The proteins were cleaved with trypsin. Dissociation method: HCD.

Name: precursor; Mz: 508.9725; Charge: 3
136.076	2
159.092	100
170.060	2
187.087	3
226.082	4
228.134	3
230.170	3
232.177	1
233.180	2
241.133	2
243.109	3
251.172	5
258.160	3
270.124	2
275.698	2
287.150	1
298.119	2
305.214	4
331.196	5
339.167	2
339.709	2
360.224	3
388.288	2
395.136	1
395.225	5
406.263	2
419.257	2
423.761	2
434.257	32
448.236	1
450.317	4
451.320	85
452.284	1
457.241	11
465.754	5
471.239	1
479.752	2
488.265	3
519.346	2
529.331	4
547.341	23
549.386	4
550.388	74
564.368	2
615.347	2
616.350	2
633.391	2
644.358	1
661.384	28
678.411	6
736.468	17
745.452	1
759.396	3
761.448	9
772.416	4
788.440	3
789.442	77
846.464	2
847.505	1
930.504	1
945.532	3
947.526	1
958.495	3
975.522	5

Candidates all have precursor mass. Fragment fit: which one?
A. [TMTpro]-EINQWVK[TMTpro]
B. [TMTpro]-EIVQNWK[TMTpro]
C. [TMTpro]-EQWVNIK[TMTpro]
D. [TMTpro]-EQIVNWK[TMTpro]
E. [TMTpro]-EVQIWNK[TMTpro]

Chosen: A ([TMTpro]-EINQWVK[TMTpro]).

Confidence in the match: 0.99
Ion assignments: {"imm(W)": 159.092, "internal IN": 228.134, "internal NQ": 243.109, "y(2) 2+": 275.698, "cleaved tag": 305.214, "y(3)-NH3 2+": 360.224, "a(1)": 406.263, "b(1)": 434.257, "y(1)": 451.320, "a(2)": 519.346, "b(2)-H2O": 529.331, "b(2)": 547.341, "y(2)": 550.388, "a(3)": 633.391, "b(3)-NH3": 644.358, "b(3)": 661.384, "y(3)": 736.468, "a(4)": 761.448, "b(4)-NH3": 772.416, "b(4)": 789.442, "y(4)-NH3": 847.505, "a(5)": 947.526, "b(5)-NH3": 958.495, "b(5)": 975.522}